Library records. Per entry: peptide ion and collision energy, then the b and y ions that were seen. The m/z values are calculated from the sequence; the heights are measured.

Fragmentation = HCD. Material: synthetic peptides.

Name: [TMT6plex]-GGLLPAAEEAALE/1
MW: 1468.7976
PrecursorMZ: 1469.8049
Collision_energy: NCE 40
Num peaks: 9
287.192 100 b1
344.213 599 b2
457.297 999 b3
570.381 490 b4
667.434 40 b5
738.471 80 b6
809.508 40 b7
938.551 40 b8
1067.593 30 b9

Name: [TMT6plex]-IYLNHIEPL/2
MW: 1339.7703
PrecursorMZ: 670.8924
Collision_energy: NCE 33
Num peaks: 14
132.102 100 y1
229.155 529 y2
343.254 30 b1
358.197 30 y3
435.755 999 b5(2+)
492.297 270 b6(2+)
506.318 40 b2
556.819 739 b7(2+)
605.345 40 b8(2+)
619.402 60 b3
733.445 420 b4
870.503 220 b5
983.588 90 b6
1112.630 130 b7

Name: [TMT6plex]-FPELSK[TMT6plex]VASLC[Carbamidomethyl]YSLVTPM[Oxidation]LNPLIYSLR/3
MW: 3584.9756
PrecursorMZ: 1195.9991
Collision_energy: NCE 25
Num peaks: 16
377.239 105 b1
538.298 105 y4
666.871 105 y11(2+)
717.395 105 y12(2+)
765.968 53 b10(2+)
845.984 53 b11(2+)
861.519 53 y7
927.515 158 b12(2+)
971.031 158 b13(2+)
1027.573 315 b14(2+)
1077.108 841 b15(2+)
1127.631 999 b16(2+)
1332.734 421 y11
1363.239 53 b20(2+)
1433.782 315 y12
1532.850 105 y13

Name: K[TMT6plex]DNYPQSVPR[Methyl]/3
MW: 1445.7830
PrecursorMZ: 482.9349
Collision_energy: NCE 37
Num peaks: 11
189.135 210 y1
286.187 180 y2
349.203 270 y6(2+)
385.256 60 y3
472.288 519 y4
473.292 559 b2
487.756 20 y8(2+)
587.335 999 b3
600.346 350 y5
697.399 749 y6
750.398 140 b4

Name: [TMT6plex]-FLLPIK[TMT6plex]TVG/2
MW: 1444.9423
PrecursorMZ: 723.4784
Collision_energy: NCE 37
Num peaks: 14
377.239 829 b1
422.279 20 y6(2+)
490.323 999 b2
585.904 230 b6(2+)
603.407 859 b3
633.413 240 y4
636.428 230 b7(2+)
685.962 110 b8(2+)
700.460 40 b4
746.497 40 y5
813.544 70 b5
843.550 839 y6
956.634 160 y7
1069.718 100 y8

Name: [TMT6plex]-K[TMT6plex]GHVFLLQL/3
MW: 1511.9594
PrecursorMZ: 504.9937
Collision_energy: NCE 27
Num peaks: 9
132.102 100 y1
260.160 110 y2
373.245 20 y3
391.258 50 b3(2+)
440.792 150 b4(2+)
514.326 420 b5(2+)
570.868 999 b6(2+)
627.410 779 b7(2+)
691.440 210 b8(2+)

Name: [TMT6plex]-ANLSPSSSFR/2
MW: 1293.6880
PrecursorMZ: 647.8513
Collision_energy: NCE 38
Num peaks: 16
175.119 659 y1
301.207 380 b1
322.187 120 y2
409.219 60 y3
415.250 500 b2
496.251 50 y4
528.334 460 b3
583.283 30 y5
615.366 999 b4
680.336 320 y6
767.368 300 y7
799.451 140 b6
880.452 170 y8
886.483 130 b7
973.515 130 b8
994.495 300 y9

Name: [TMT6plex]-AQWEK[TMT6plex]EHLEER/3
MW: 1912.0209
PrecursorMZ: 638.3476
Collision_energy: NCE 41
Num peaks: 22
175.119 999 y1
301.207 330 b1
304.162 799 y2
429.266 410 b2
433.204 100 y3
546.288 150 y4
551.326 210 b5(2+)
585.327 200 y7(2+)
615.345 220 b3
615.848 559 b6(2+)
649.849 110 y8(2+)
683.347 410 y5
684.377 470 b7(2+)
740.919 90 b8(2+)
742.888 120 y9(2+)
744.388 260 b4
805.441 170 b9(2+)
806.918 90 y10(2+)
812.390 140 y6
869.962 200 b10(2+)
1169.648 60 y7
1298.690 70 y8

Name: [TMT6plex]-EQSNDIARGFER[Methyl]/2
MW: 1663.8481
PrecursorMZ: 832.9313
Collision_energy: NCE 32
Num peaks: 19
189.135 889 y1
318.177 40 y2
359.213 180 b1
431.748 140 y7(2+)
487.271 60 b2
522.267 180 y4
574.303 40 b3
653.829 430 y11(2+)
674.346 110 b10(2+)
688.346 80 b4
738.868 340 b11(2+)
803.373 999 b5
862.489 569 y7
916.457 120 b6
977.516 50 y8
987.494 60 b7
1091.559 40 y9
1143.596 90 b8
1476.728 410 b11

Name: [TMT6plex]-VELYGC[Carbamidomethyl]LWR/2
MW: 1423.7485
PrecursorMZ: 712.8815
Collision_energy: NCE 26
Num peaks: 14
175.119 989 y1
329.239 939 b1
361.198 160 y2
458.281 649 b2
571.365 509 b3
691.334 420 y5
734.429 280 b4
791.450 200 b5
854.398 440 y6
951.481 460 b6
967.482 609 y7
1064.565 949 b7
1096.524 999 y8
1250.644 440 b8